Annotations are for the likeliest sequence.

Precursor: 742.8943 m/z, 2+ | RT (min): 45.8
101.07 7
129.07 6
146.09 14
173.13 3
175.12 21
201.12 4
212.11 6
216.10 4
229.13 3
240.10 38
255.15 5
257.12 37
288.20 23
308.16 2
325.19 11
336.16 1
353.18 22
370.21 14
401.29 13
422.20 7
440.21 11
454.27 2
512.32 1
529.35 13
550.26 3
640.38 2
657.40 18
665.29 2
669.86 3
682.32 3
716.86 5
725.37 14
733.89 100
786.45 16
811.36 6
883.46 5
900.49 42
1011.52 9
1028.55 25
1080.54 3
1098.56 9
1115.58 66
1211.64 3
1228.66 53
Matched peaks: [(175.12, "y1"), (288.20, "y2"), (401.29, "y3"), (529.35, "y4"), (657.40, "y5"), (786.45, "y6"), (900.49, "y7"), (1028.55, "y8"), (1115.58, "y9"), (1228.66, "y10"), (257.12, "b2"), (370.21, "b3"), (512.32, "y4-17"), (640.38, "y5-17"), (883.46, "y7-17"), (1011.52, "y8-17"), (1098.56, "y9-17"), (1211.64, "y10-17"), (669.86, "y11-18^2"), (240.10, "b2-17"), (353.18, "b3-17"), (440.21, "b4-17"), (682.32, "b6-17"), (811.36, "b7-17"), (101.07, "a1"), (229.13, "a2"), (733.89, "prec-18^2"), (173.13, "internal LS-28"), (201.12, "internal LS"), (216.10, "internal SQ")]
Match: QQLSQNEQQILR (confidence 0.99)
Modifications: none | Molecular formula: C61H105N21O22 | Calculated mass: 1483.7743 Da | Mass error: -0.2 ppm | Intensity explained: 88% | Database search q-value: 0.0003 | Protein match: Uncharacterized protein (POCTA_138.1.T0390304, A0A8S1U806) | Measured neutral mass: 1483.774 Da | Order not shown by the fragments: none

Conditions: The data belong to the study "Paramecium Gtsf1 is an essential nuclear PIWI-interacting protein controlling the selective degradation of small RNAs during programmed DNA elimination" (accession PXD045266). Origin (species): Paramecium triaurelia. Conditions of this sample: strain: 51; material: whole cells; time: about 1.5 h before onset of autogamy; extract: anti-FLAG immunoprecipitation. Proteins were subjected to digestion with trypsin. The instrument in this experiment was LTQ Orbitrap Elite.